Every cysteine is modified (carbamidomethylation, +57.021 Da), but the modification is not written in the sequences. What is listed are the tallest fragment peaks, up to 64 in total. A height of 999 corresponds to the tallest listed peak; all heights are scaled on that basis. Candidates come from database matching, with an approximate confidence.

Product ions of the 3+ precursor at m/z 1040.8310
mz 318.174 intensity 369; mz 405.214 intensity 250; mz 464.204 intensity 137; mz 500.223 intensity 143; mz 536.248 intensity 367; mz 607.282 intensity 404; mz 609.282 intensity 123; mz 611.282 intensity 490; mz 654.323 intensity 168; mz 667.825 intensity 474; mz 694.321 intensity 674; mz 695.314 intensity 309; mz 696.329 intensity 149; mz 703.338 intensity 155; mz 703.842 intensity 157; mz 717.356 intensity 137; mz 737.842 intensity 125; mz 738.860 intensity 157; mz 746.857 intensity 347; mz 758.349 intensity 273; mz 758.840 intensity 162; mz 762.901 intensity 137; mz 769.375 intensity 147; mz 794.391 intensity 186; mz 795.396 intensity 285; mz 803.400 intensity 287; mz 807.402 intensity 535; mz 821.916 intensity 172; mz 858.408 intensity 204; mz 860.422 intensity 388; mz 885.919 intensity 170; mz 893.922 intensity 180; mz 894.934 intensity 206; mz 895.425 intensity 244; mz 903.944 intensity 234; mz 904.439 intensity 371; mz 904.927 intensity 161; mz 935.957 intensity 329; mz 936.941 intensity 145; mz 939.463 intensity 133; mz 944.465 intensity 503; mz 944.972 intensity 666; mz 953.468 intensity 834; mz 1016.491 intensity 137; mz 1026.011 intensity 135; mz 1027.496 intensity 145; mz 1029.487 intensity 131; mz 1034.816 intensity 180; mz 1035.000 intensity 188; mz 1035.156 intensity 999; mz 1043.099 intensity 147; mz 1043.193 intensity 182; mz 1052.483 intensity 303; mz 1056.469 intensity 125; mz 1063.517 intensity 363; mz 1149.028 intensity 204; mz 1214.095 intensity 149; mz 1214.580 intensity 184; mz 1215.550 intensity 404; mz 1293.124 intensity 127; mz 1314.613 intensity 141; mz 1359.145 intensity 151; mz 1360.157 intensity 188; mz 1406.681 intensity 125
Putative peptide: LKEQM[Oxidation]ASMTANIASLNSVYGGMLSAMSNKG (confidence 80%) or LKEQMASM[Oxidation]TANIASLNSVYGGMLSAMSNKG (confidence 20%)
These differ only in where the modification sits.
Neutral mass: 3119.471 Da
Annotation (best match): y3+ +NKG = 318.174, y4+ +S = 405.214, y5+ +M = 536.248, y6+ +A = 607.282, y7+ +S = 694.321, y8+ +L = 807.402, y11+ +GGM = 1052.483, y12+ +Y = 1215.550, y13+ +V = 1314.613, y15++ +NS = 758.349, y17++ +SL = 858.408, y18++ +A = 893.922, b6+ = 717.356, b11++ = 611.282, b12++ +I = 667.825, b13++ +A = 703.338, b14++ +S = 746.857, b15++ +L = 803.400, b16++ +N = 860.422, b17++ +S = 903.944, b18++ +V = 953.468, b19++ +Y = 1035.000, b20++ +G = 1063.517, b23++ +GML = 1214.095, b25++ +SA = 1293.124, b14-H2O++ = 737.842, b15-H2O++ = 794.391, b17-H2O++ = 894.934, b17-NH3++ = 895.425, b18-H2O++ = 944.465, b18-NH3++ = 944.972, b19-H2O++ = 1026.011, b22-NH3++ = 1149.028, precursor-H2O+++ = 1034.816, precursor-NH3+++ = 1035.156, b13++ iso1 = 703.842, b17++ iso1 = 904.439

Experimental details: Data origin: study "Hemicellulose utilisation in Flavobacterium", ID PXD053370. The sample was sourced from Flavobacterium sp. F52. The sample: strain: DSM2064 (UW101); material: whole cells; medium: minimal A medium with glucose. The sample was digested using trypsin. Instrument for these spectra: Orbitrap Fusion.